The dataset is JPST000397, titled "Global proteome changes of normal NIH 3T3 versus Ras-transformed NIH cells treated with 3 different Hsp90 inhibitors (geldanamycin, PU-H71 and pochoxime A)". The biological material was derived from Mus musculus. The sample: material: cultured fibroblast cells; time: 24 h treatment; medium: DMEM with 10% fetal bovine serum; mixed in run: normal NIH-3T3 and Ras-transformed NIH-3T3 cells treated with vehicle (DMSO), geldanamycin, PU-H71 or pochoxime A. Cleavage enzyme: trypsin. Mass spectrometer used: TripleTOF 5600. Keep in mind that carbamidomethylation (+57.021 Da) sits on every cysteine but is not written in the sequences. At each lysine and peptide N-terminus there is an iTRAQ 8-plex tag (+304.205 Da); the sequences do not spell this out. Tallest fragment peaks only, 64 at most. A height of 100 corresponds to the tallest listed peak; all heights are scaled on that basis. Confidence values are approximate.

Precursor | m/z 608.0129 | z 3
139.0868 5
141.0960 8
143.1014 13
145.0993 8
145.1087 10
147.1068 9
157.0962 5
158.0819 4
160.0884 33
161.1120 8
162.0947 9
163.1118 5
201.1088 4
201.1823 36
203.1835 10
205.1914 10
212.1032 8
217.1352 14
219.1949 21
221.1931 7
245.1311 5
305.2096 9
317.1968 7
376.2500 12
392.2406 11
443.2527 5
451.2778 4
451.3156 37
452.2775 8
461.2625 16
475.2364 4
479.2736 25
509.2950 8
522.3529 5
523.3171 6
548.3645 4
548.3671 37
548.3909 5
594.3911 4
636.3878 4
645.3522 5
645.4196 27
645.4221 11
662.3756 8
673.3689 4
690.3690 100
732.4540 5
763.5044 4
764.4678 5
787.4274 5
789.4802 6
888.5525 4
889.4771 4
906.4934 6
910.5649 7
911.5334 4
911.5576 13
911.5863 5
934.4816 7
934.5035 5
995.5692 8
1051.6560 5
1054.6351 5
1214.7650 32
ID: SSPNPFVGSPPK
Reliability: secure, 99%
Modified residues: only the fixed ones | Molecular formula: C69[13C]14H132N20[15N]2O23 | Backbone bonds with an ion: 10 of 11 | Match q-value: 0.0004 | Protein: Disabled homolog 2 (Dab2, P98078) | Position in protein: 393-404 | Organism: Mus musculus | Neutral mass: 1821.017 Da | Order not fixed by the main ion series: P3-N4
Fragment ions: 305.2096 [whole tag] | 392.2406 [b1+] | 451.2778 [a2+] | 451.3156 [y1+] | 461.2625 [b2-H2O+] | 479.2736 [b2+] | 548.3671 [y2+] | 645.4221 [y3+] | 662.3756 [a4+] | 690.3690 [b4+] | 732.4540 [y4+] | 787.4274 [b5+] | 789.4802 [y5+] | 888.5525 [y6+] | 906.4934 [a6+] | 934.5035 [b6+]